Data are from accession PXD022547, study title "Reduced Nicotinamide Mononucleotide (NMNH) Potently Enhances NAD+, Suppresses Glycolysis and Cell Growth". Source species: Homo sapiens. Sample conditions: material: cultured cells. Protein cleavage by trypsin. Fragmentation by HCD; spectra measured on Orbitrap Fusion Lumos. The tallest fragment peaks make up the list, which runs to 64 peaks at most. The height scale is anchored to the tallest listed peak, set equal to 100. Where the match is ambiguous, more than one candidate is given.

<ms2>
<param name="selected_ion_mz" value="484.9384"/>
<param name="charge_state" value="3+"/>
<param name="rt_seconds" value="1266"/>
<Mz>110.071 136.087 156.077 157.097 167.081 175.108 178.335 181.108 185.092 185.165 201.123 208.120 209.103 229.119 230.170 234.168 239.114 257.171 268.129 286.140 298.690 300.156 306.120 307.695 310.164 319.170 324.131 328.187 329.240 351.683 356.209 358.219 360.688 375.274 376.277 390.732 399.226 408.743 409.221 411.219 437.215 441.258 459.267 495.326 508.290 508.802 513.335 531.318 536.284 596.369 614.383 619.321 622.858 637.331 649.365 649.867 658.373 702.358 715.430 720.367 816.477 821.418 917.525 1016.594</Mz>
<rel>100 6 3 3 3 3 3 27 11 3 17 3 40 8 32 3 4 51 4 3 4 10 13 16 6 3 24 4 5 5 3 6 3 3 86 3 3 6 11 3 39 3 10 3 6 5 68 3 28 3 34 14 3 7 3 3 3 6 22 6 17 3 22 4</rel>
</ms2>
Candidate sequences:
1. HADIVTTTTHK(tmt)	99%
Molecular formula: C60[13C]4H106N17[15N]O20 | Precursor error: -0.1 ppm | Intensity explained: 91% | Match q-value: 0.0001 | Source protein: Serine hydroxymethyltransferase, mitochondrial (SHMT2, P34897) | Organism: Homo sapiens | Neutral mass: 1451.793 Da
What each peak is:
  110.071 Imm-H
  181.108 a2+
  201.123 int(VT)
  209.103 b2+
  229.119 int(DI)
  230.170 cleaved tag
  239.114 int(TH)
  257.171 y2++
  298.690 y3-H2O++
  300.156 int(ADI)
  306.120 b3-H2O+
  307.695 y3++
  310.164 b6-H2O++
  319.170 b6++
  324.131 b3+
  328.187 int(DIV)
  358.219 y4++
  360.688 b7-H2O++
  376.277 y1+
  399.226 int(ADIV)
  408.743 y5++
  409.221 a4+
  437.215 b4+
  459.267 y6++
  495.326 y2-H2O+
  508.290 a5+
  508.802 y7++
  513.335 y2+
  536.284 b5+
  596.369 y3-H2O+
  614.383 y3+
  619.321 b6-H2O+
  622.858 y9++
  637.331 b6+
  649.365 y10-H2O++
  649.867 y10-NH3++
  658.373 y10++
  715.430 y4+
  720.367 b7-H2O+
  816.477 y5+
  821.418 b8-H2O+
  917.525 y6+
  1016.594 y7+